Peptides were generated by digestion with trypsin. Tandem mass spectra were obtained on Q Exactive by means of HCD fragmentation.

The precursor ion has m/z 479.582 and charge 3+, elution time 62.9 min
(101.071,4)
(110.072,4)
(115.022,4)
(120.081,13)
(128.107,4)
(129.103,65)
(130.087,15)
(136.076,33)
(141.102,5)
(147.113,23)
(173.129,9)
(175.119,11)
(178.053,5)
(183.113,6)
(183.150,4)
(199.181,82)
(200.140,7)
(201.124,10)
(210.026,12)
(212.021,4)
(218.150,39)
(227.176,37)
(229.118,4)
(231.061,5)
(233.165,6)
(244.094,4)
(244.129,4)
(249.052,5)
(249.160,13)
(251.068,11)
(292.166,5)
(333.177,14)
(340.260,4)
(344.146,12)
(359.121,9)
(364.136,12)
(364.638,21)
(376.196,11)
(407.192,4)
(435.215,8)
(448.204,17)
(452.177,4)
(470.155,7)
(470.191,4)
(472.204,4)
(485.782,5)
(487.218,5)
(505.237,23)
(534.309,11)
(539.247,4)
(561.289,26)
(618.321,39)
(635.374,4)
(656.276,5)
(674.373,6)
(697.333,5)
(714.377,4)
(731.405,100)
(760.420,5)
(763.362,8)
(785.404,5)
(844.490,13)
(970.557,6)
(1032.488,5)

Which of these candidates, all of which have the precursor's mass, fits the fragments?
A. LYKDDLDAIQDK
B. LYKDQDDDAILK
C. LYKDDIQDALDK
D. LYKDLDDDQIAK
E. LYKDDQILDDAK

The answer is E, LYKDDQILDDAK. Totals of matched b and y ions: 2 for A, 4 for B, 3 for C, 3 for D and 8 for E.

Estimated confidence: 99%
Marked peaks:
147.113 → y1 +K
218.150 → y2 +A
333.177 → y3 +D
448.204 → y4 +D
561.289 → y5 +L
674.373 → y6 +I
1032.488 → y9 +DDQ
763.362 → b6
129.103 → y1-H2O
130.087 → y1-NH3
200.140 → y2-H2O
201.124 → y2-NH3
785.404 → y7-NH3
249.160 → a2
344.146 → int LDD
359.121 → int DDQ
407.192 → int YKD
472.204 → int DDQI
487.218 → int KDDQ
101.071 → immonium Q
136.076 → immonium Y